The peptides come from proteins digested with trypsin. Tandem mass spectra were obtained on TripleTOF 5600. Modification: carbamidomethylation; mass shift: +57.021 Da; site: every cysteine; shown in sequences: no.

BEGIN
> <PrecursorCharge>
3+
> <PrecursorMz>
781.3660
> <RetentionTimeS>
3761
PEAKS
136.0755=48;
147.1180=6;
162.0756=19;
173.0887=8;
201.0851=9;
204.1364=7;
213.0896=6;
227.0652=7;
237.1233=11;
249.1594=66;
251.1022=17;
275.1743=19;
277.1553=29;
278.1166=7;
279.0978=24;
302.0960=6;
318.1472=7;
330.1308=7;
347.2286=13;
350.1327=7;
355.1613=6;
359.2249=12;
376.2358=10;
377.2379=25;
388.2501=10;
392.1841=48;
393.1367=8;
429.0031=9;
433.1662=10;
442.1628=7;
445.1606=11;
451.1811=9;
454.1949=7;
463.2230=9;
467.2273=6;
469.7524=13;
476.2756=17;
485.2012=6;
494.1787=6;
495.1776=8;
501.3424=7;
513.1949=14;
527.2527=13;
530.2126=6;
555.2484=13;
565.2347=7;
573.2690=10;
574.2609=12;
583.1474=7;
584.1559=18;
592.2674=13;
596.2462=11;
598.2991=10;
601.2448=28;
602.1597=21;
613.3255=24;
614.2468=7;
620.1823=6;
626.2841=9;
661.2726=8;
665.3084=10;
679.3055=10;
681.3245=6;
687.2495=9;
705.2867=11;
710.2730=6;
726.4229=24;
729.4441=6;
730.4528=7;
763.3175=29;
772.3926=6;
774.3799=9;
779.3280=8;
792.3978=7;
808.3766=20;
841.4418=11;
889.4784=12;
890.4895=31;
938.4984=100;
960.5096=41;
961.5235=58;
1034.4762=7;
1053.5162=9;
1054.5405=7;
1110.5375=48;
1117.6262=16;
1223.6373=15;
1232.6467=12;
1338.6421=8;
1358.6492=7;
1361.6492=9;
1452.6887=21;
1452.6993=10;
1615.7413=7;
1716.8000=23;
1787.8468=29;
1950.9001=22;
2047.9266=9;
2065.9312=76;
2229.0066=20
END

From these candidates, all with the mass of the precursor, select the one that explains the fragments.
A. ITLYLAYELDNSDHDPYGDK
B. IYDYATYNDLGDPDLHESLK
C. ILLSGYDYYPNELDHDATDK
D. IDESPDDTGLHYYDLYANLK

B fits best. Matching b and y ions: 1 for A, 23 for B, 1 for C and 1 for D.

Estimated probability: 99%
Interpreted peaks: imm(Y) 136.0755, a2 249.1594, YD-CO internal 251.1022, b2 277.1553, YD internal 279.0978, y3 347.2286, DYA internal 350.1327, b3 392.1841, YDY internal 442.1628, DYAT internal 451.1811, LHES internal 467.2273, y8²⁺ 469.7524, y4 476.2756, YDYA internal 513.1949, a4 527.2527, b4 555.2484, y5 613.3255, b5 626.2841, PDLHES internal 679.3055, y6 726.4229, y14²⁺ 808.3766, y7 841.4418, y8 938.4984, y9 1053.5162, y10 1110.5375, y11 1223.6373, y12 1338.6421, y13 1452.6993, y14 1615.7413, y15 1716.8000, y16 1787.8468, y17 1950.9001, y18-H2O 2047.9266, y18 2065.9312, y19 2229.0066
Probable second peptide in the scan: AEEDGVACVELLAGK (2+), giving b2 201.0851, y2 204.1364, y3 275.1743, b3 330.1308, b4 445.1606, y5 501.3424, b6 601.2448, y8 889.4784